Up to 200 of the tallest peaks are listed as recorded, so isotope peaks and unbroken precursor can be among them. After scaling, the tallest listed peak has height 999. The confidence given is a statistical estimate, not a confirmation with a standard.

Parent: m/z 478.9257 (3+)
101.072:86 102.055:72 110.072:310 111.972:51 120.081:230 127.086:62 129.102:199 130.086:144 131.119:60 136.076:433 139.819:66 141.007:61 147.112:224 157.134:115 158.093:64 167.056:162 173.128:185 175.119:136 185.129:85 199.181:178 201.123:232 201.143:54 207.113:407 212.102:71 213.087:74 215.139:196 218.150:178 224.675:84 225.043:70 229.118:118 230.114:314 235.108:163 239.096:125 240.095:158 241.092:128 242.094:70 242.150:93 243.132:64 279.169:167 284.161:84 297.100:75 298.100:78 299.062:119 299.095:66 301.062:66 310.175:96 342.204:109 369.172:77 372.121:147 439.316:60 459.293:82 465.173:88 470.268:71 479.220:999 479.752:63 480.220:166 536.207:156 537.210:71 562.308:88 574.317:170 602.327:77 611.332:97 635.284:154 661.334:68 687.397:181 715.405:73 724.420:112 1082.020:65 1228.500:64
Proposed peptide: VPDHDAIIDLQAK
Match probability: 99%
PTMs: none | Calculated monoisotopic mass: 1433.7514 Da | Precursor error: +2.7 ppm | Matched intensity: 27% | Bonds covered: 7 of 12
Interpreted peaks:
101.072	Imm-Q
110.072	Imm-H
129.102	y1-H2O
130.086	y1-NH3
147.112	y1
201.123	y2-NH3
218.150	y2
284.161	a3
342.204	internal IID
459.293	y4
465.173	internal PDHD
536.207	internal PDHDA
537.210	internal PDHDA 13C
562.308	y10^2+
574.317	y5
635.284	b6
687.397	y6

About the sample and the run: Biological source: Chlamydomonas reinhardtii. The sample: strain: 21gr (CC-1690, mt+); genotype: wild type; material: cilia. Digested with trypsin. Spectra were recorded on Q Exactive HF using HCD fragmentation.